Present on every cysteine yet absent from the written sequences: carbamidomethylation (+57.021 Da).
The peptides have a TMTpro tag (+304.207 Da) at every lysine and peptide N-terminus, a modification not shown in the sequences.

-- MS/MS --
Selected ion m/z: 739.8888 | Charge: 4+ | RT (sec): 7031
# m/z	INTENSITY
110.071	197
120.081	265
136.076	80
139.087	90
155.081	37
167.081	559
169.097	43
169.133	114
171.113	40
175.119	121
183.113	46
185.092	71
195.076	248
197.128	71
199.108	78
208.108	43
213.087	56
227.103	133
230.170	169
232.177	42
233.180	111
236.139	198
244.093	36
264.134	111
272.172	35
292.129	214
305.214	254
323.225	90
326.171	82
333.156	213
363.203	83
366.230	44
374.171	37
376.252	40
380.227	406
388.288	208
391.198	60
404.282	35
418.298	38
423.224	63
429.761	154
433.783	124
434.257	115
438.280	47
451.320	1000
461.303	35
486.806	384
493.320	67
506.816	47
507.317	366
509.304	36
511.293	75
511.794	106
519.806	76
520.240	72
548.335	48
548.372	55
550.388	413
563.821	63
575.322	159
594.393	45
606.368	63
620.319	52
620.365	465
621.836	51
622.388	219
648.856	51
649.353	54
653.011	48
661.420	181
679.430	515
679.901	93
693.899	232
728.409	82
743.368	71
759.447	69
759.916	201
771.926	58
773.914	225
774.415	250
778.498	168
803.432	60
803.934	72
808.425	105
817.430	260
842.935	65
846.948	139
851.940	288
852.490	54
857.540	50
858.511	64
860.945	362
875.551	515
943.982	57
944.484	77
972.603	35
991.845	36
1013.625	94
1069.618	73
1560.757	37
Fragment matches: y1 +K at 451.320, y2 +V at 550.388, y3 +E at 679.430, y4 +V at 778.498, y5 +P at 875.551, y5++ at 438.280, y6 +P at 972.603, y6++ at 486.806, b1 +E at 434.257, b2++ +K at 433.783, b3 +F at 1013.625, b3++ at 507.317, b5++ +PE at 620.365, b6++ +F at 693.899, b7++ +C at 773.914, b8++ +S at 817.430, y3-H2O at 661.420, y5-H2O at 857.540, y5-NH3++ at 429.761, b8-H2O++ at 808.425, b9-H3PO4++ at 851.940, b11-H3PO4++ at 943.982, PS-H2O internal at 167.081, PV-CO internal at 169.133, PS internal at 185.092, PV internal at 197.128, PE-CO internal at 199.108, PE internal at 227.103, PVE internal at 326.171, FPE internal at 374.171, PPVE internal at 423.224, immonium F at 120.081, cleaved tag at 305.214, b7++ isotope at 774.415, b11-H3PO4++ isotope at 944.484
Best hit: EKFPEFCSS[Phospho]PSPPVEVK
ID confidence: possible
Other contenders: EKFPEFCSSPS[Phospho]PPVEVK (unlikely); EKFPEFCS[Phospho]SPSPPVEVK (unlikely)
Too few site-determining ions to place the modification firmly.
Organism: Homo sapiens

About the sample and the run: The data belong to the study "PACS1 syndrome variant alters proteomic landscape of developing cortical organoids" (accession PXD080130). The sample material stems from Homo sapiens. Recorded for this sample: material: cortical organoids. The proteins underwent trypsin digestion. These are HCD spectra acquired on Orbitrap Fusion Lumos.